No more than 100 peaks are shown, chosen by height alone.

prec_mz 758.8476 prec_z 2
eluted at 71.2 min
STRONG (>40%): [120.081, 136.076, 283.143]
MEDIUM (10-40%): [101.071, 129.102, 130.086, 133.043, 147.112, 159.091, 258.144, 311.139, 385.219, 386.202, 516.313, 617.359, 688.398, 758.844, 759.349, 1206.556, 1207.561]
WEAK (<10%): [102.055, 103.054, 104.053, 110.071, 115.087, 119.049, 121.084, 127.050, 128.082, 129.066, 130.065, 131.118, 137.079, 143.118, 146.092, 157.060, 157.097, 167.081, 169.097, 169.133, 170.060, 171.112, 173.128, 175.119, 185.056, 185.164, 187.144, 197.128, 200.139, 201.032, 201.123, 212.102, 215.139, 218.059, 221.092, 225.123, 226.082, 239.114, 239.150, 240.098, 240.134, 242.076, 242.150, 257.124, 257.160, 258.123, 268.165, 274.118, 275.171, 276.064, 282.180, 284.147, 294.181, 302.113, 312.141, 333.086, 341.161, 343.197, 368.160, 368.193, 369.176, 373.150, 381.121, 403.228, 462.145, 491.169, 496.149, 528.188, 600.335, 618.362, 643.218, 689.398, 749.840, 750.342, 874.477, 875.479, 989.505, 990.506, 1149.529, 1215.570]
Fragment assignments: 147.112 y1 +K, 275.171 y2 +Q, 403.228 y3 +Q, 516.313 y4 +L, 617.359 y5 +T, 688.398 y6 +A, 874.477 y7 +W, 989.505 y8 +D, 1149.529 y9 +C[+57.0215], 1206.556 y10 +G, 311.139 b2 +FY, 368.160 b3 +G, 528.188 b4 +C[+57.0215], 643.218 b5 +D, 129.102 y1-H2O, 130.086 y1-NH3, 257.160 y2-H2O, 258.144 y2-NH3, 385.219 y3-H2O, 386.202 y3-NH3, 600.335 y5-NH3, 283.143 a2, 749.840 precursor-H2O++, 758.844 precursor++, 187.144 int. TL-CO, 197.128 int. TL-H2O, 215.139 int. TL, 218.059 int. GC[+57.0215], 221.092 int. YG, 242.150 int. LQ, 257.124 int. QQ, 258.123 int. WA, 274.118 int. DW-CO, 276.064 int. C[+57.0215]D, 302.113 int. DW, 333.086 int. GC[+57.0215]D, 343.197 int. TLQ, 373.150 int. DWA, 381.121 int. YGC[+57.0215], 462.145 int. C[+57.0215]DW, 496.149 int. YGC[+57.0215]D, 101.071 Imm-Q, 120.081 Imm-F, 133.043 Imm-C(cam), 136.076 Imm-Y, 159.091 Imm-W, 121.084 Imm-F M+1, 137.079 Imm-Y M+1, 284.147 a2 M+1, 312.141 b2 M+1, 618.362 y5 M+1, 689.398 y6 M+1, 750.342 precursor-H2O++ M+1, 759.349 precursor++ M+1, 875.479 y7 M+1, 990.506 y8 M+1, 1207.561 y10 M+1
Top candidate: FYGC[+57.0215]DWATLQQK
Certainty: confident, 99%
Modifications: carbamidomethylation on C4
Elemental formula: C69H97N17O20S
Calculated monoisotopic mass: 1515.6816 Da
Precursor error: -0.7 ppm
Intensity explained: 82%
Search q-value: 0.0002
Protein match: protein-histidine N-methyltransferase (Bm10832, A0A0K0IPP0)
Location: 142-153
Protein's organism: Brugia malayi
Neutral mass: 1515.681 Da
Residues the ladder does not order: F1-Y2

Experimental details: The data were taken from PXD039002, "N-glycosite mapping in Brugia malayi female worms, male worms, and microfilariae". The sample comes from Brugia malayi. Recorded for this sample: material: microfilariae; time: microfilariae; treatment: PNGase F deglycosylation in 18O water; extract: total tryptic peptides (no enrichment). The protease used was trypsin. Note that the data were acquired on Q Exactive with HCD fragmentation.